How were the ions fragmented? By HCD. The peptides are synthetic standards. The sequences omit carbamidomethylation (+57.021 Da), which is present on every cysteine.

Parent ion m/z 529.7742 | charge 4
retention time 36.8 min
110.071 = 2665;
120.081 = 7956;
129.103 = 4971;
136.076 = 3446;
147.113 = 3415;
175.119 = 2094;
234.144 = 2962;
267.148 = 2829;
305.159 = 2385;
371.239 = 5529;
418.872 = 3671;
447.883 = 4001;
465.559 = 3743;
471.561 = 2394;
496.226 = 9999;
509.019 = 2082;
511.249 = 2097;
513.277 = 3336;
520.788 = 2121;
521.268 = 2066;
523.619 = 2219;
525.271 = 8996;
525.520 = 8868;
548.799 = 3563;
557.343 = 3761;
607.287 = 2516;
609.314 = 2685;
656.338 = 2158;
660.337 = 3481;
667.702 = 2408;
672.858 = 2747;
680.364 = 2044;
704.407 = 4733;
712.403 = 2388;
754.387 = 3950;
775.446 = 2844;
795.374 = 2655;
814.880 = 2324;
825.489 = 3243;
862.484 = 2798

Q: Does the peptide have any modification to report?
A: No.

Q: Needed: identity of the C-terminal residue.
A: That is arginine (R).

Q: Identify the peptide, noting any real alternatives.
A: DRSHIYTFPHSAFSVPVR
Match probability: 0.99

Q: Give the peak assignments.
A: {"y1": 175.119, "y3": 371.239, "y5": 557.343, "y6": 704.407, "y7": 775.446, "y8": 862.484, "y10^2": 548.799, "y12^2": 672.858, "y13^2": 754.387, "b4": 496.226, "b5": 609.314, "b5^2": 305.159, "b10^3": 418.872, "b11^3": 447.883, "b12^3": 471.561, "b14-H2O^2": 814.880, "precursor-H2O^4": 525.271, "precursor-NH3^4": 525.520, "imm(H)": 110.071, "imm(F)": 120.081, "imm(Y)": 136.076}

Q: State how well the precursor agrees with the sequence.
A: The theoretical m/z is 529.7735, which gives an error of +1.3 ppm.

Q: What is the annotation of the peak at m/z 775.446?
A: The ion at m/z 775.446 is y7, corresponding to the last 7 residues (AFSVPVR), charge 1+.